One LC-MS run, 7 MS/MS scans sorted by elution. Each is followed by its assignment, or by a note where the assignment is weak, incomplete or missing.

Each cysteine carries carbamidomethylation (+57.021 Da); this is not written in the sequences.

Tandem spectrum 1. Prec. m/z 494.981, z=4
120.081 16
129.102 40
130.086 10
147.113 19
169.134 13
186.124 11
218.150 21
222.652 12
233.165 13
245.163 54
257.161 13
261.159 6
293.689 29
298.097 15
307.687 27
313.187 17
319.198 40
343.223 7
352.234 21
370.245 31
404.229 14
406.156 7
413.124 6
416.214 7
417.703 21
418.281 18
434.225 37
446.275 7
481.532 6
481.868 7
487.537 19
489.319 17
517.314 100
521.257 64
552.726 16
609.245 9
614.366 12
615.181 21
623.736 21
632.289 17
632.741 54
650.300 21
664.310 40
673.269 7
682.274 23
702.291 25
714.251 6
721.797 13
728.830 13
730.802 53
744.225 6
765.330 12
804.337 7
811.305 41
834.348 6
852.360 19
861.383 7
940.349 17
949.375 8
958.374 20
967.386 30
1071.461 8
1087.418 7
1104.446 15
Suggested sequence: AGKLFPVCHDSDESDTAK 99%
Fragment annotation: b5 = 517.314 | y5 = 521.257 | y11^2+ = 632.741 | y13^2+ = 730.802 | y3 = 319.198 | y1-H2O = 129.102 | b12^2+ = 664.310 | y4 = 434.225 | b4 = 370.245 | y9 = 967.386 | b6^2+ = 307.687 | y12^2+ = 682.274 | y6 = 650.300 | y11-H2O^2+ = 623.736 | y2 = 218.150 | b4-H2O = 352.234 | y13^3+ = 487.537 | y1 = 147.113 | y8 = 852.360 | y6-H2O = 632.289 | a5 = 489.319 | y10^2+ = 552.726 | b3-H2O^2+ = 120.081 | y10 = 1104.446 | CH internal = 298.097 | y13-H2O^2+ = 721.797 | LF-CO internal = 233.165 | b13^2+ = 728.830 | b3 = 257.161 | b6 = 614.366 | y7 = 765.330 | GK internal = 186.124 | y1-NH3 = 130.086 | PVCHD internal = 609.245 | y9-H2O = 949.375 | y14^2+ = 804.337 | GKLF internal = 446.275 | y4-H2O = 416.214 | y12-H2O^2+ = 673.269 | y10-NH3 = 1087.418 | LF internal = 261.159 | CHD internal = 413.124 | y8-H2O = 834.348

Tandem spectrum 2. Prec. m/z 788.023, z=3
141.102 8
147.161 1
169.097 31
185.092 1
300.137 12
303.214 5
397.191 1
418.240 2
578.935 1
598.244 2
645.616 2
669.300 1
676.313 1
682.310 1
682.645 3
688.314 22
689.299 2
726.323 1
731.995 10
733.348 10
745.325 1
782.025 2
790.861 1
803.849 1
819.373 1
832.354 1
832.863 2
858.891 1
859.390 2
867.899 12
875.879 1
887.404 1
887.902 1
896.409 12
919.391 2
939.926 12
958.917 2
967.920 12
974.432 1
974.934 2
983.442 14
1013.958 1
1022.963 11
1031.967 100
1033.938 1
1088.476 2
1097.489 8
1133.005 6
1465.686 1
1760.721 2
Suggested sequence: PAMPSSGPGDTSSSAAEREEDRK 99%
Fragment annotation: y20^2+ = 1031.967 | b2 = 169.097 | y20^3+ = 688.314 | y19^2+ = 983.442 | y17^2+ = 896.409 | b3 = 300.137 | y18^2+ = 939.926 | y16^2+ = 867.899 | y20-H2O^2+ = 1022.963 | y13^2+ = 733.348 | y21^3+ = 731.995 | y21^2+ = 1097.489 | a2 = 141.102 | y22^2+ = 1133.005 | y2 = 303.214 | p-H2O^3+ = 782.025 | y19-NH3^2+ = 974.934 | y16-NH3^2+ = 859.390 | y21-H2O^2+ = 1088.476 | y3 = 418.240 | y17-NH3^2+ = 887.902 | y15^2+ = 819.373 | y19-H2O^2+ = 974.432 | y13 = 1465.686 | PS internal = 185.092 | b4 = 397.191 | y14^2+ = 790.861 | y17-H2O^2+ = 887.404 | y16-H2O^2+ = 858.891

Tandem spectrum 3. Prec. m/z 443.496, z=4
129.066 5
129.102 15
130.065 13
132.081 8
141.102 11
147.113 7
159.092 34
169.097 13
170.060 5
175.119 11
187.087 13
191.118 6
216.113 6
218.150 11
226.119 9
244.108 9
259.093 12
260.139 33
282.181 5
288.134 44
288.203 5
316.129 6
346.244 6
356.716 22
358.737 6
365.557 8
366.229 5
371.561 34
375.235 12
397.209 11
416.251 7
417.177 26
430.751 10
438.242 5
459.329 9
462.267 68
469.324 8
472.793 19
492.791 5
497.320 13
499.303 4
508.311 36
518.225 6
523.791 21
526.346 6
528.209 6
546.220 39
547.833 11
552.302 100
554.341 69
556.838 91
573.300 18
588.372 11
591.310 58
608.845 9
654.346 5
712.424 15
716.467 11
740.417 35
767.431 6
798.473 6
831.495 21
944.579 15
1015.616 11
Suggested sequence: TWEEIPALDKELKAK 99%
Fragment annotation: y10^2+ = 556.838 | b2 = 288.134 | b4 = 546.220 | y9^2+ = 508.311 | W immonium = 159.092 | y10^3+ = 371.561 | a2 = 260.139 | b3 = 417.177 | y7 = 831.495 | y8^2+ = 472.793 | y8 = 944.579 | y1-H2O = 129.102 | PA internal = 169.097 | EE internal = 259.093 | y6 = 716.467 | PALD internal = 397.209 | y2 = 218.150 | y10-H2O^2+ = 547.833 | y5 = 588.372 | PA-CO internal = 141.102 | y9 = 1015.616 | y4 = 459.329 | y1 = 147.113 | y7^2+ = 416.251 | y3 = 346.244 | b4-H2O = 528.209 | WE internal = 316.129 | y6^2+ = 358.737 | a4 = 518.225 | IPA internal = 282.181 | PALDKE internal = 654.346 | y9-H2O^2+ = 499.303

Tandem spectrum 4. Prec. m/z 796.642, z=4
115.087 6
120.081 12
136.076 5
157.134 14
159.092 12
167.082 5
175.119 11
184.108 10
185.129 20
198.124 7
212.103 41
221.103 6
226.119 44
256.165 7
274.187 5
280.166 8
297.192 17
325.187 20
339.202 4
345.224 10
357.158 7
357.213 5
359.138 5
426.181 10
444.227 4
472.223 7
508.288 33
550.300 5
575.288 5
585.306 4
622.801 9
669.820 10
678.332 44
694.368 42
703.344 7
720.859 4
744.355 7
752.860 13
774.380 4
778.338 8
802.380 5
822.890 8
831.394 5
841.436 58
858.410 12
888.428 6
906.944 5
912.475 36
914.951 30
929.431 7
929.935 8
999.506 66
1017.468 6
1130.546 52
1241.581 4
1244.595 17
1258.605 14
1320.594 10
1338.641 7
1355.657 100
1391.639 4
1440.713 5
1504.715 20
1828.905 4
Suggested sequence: IAATMENAQKGEIM(+15.99)PNIPQMSAFWYAVR 99%
Fragment annotation: y11 = 1355.657 | y8 = 999.506 | y6 = 841.436 | y9 = 1130.546 | PQ internal = 226.119 | y11^2+ = 678.332 | y5 = 694.368 | PN internal = 212.103 | y7 = 912.475 | y4 = 508.288 | b17^2+ = 914.951 | PNI internal = 325.187 | b14 = 1504.715 | b2 = 185.129 | b12 = 1244.595 | a2 = 157.134 | y10 = 1258.605 | b14^2+ = 752.860 | W immonium = 159.092 | b16^2+ = 858.410 | F immonium = 120.081 | y1 = 175.119 | y11-NH3^2+ = 669.820 | PN-CO internal = 184.108 | y3 = 345.224 | b12^2+ = 622.801 | IM(+15.99)PN internal = 472.223 | PQ-CO internal = 198.124 | PQM internal = 357.158 | b14-NH3^2+ = 744.355 | b3 = 256.165 | b24^2+ = 1338.641 | b8 = 802.380 | Y immonium = 136.076 | y2 = 274.187 | M(+15.99)PN internal = 359.138 | b4 = 357.213 | PNIPQ internal = 550.300 | b14-CH4SO = 1440.713 | y10-NH3 = 1241.581 | b17 = 1828.905 | a8 = 774.380 | b4-H2O = 339.202

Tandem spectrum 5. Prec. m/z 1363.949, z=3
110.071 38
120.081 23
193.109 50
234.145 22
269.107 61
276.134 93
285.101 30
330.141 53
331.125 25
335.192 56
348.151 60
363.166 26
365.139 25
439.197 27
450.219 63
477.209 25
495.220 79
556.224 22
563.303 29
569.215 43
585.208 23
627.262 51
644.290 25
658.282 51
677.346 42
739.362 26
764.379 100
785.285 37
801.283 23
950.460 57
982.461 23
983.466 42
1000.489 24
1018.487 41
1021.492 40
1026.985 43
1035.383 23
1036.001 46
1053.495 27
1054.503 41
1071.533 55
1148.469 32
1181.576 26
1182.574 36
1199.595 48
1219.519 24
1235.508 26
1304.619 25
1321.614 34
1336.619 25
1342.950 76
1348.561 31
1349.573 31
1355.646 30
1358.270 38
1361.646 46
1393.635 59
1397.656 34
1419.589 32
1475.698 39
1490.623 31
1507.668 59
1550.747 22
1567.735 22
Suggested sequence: HMNADTDYSIAEAAFNKGETAMTINGP(+15.99)W(+15.99)AWSNIDTSK 70%; or HMNADTDYSIAEAAFNKGETAM(+15.99)TINGPW(+15.99)AWSNIDTSK 20%; or HMNADTDYSIAEAAFNKGETAM(+15.99)TINGP(+15.99)WAWSNIDTSK 10%
Fragment annotation for the first candidate: y7 = 764.379 | y4 = 450.219 | b2 = 269.107 | y13 = 1507.668 | y12 = 1393.635 | y8 = 950.460 | y3 = 335.192 | b5 = 569.215 | y6 = 677.346 | y9 = 1021.492 | H immonium = 110.071 | p-NH3^3+ = 1358.270 | b7 = 785.285 | b13 = 1419.589 | b10 = 1148.469 | b14 = 1490.623 | y5 = 563.303 | b3-H2O = 365.139 | y11 = 1336.619 | b9 = 1035.383 | F immonium = 120.081 | y2 = 234.145

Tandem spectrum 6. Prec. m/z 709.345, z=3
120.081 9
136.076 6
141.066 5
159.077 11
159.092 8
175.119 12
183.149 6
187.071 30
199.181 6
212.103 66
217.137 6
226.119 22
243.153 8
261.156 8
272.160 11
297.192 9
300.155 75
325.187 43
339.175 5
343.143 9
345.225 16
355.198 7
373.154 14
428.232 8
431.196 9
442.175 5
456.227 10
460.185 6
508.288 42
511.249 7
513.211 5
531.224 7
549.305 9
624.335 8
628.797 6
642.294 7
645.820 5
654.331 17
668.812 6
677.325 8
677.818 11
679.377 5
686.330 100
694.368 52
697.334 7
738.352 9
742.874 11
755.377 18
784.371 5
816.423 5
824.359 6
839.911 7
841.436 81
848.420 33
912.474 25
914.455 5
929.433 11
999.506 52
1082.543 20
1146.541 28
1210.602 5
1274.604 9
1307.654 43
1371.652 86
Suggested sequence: GEIMPNIPQM(+15.99)SAFWYAVR 99%
Fragment annotation: y11^2+ = 686.330 | y11 = 1371.652 | y6 = 841.436 | b3 = 300.155 | PN internal = 212.103 | y8 = 999.506 | y5 = 694.368 | y11-CH4SO = 1307.654 | PNI internal = 325.187 | y4 = 508.288 | y14^2+ = 848.420 | b2 = 187.071 | y9 = 1146.541 | y7 = 912.474 | PQ internal = 226.119 | y9-CH4SO = 1082.543 | b7 = 755.377 | y11-CH4SO^2+ = 654.331 | y3 = 345.225 | PQM(+15.99) internal = 373.154 | y1 = 175.119 | y12^2+ = 742.874 | a2 = 159.077 | a3 = 272.160 | y11-NH3^2+ = 677.818 | IMPN internal = 456.227 | F immonium = 120.081 | y10 = 1274.604 | b4 = 431.196 | MPN internal = 343.143 | b7-NH3 = 738.352 | y11-H2O^2+ = 677.325 | W immonium = 159.092 | b6 = 642.294 | PQM(+15.99)SA internal = 531.224 | PNIPQM(+15.99) internal = 697.334 | y14-NH3^2+ = 839.911 | Y immonium = 136.076 | y10-H2O^2+ = 628.797 | PQM(+15.99)S internal = 460.185 | y10-CH4SO = 1210.602 | y14-CH4SO^2+ = 816.423 | y5-NH3^2+ = 339.175

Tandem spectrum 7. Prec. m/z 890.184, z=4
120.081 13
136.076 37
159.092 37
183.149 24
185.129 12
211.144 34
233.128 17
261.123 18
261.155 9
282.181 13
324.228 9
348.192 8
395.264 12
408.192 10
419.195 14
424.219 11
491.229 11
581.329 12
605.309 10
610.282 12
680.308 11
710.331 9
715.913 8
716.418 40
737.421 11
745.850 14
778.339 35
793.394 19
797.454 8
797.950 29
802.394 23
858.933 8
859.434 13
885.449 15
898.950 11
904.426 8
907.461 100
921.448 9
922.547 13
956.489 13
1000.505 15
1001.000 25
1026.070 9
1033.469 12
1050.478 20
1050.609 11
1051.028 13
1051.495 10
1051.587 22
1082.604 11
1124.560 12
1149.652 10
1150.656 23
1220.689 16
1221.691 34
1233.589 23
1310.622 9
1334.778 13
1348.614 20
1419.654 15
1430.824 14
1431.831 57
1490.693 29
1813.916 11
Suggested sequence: SALM(+15.99)FNLQEPYFTWPLIAADGGYAFKYENGK 99%
Fragment annotation: y17^2+ = 907.461 | Y immonium = 136.076 | W immonium = 159.092 | PL internal = 211.144 | y14 = 1490.693 | y18^2+ 13C = 1001.000 | PL-CO internal = 183.149 | y11 = 1233.589 | y15^2+ = 802.394 | y12 = 1348.614 | b7 = 793.394 | PY internal = 261.123 | PY-CO internal = 233.128 | y13 = 1419.654 | y18^2+ = 1000.505 | y7 = 885.449 | b4 = 419.195 | y14^2+ = 745.850 | y8 = 956.489 | F immonium = 120.081 | y19^2+ = 1051.028 | y16^2+ 13C = 859.434 | AL internal = 185.129 | y5 = 610.282 | b9-NH3 = 1033.469 | y20^2+ = 1124.560 | PLIAAD internal = 581.329 | PLIA internal = 395.264 | b6 = 680.308 | y17-NH3^2+ = 898.950 | y17 = 1813.916 | y17^3+ = 605.309 | PYF internal = 408.192 | PLI internal = 324.228 | b8 = 921.448 | y13^2+ = 710.331 | b11 = 1310.622 | y16^2+ = 858.933 | b8-NH3 = 904.426

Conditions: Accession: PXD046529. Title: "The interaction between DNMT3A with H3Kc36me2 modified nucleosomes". The sample comes from Homo sapiens. Cross-linking mass spectrometry of recombinant DNMT3A1 (residues 1-427) bound to H3Kc36me2-modified nucleosomes, to map the interfaces between the methyltransferase and the nucleosome. All runs come from one cross-linked complex and are repeat injections or replicates, with no condition groups. The sample: material: recombinant DNMT3A1 (1-427) in complex with H3Kc36me2 nucleosomes; treatment: EDC/sulfo-NHS cross-linking; extract: gel bands above DNMT3A1 1-427, tryptic digest. Digestion: trypsin. The peptides were measured on Orbitrap Fusion Lumos.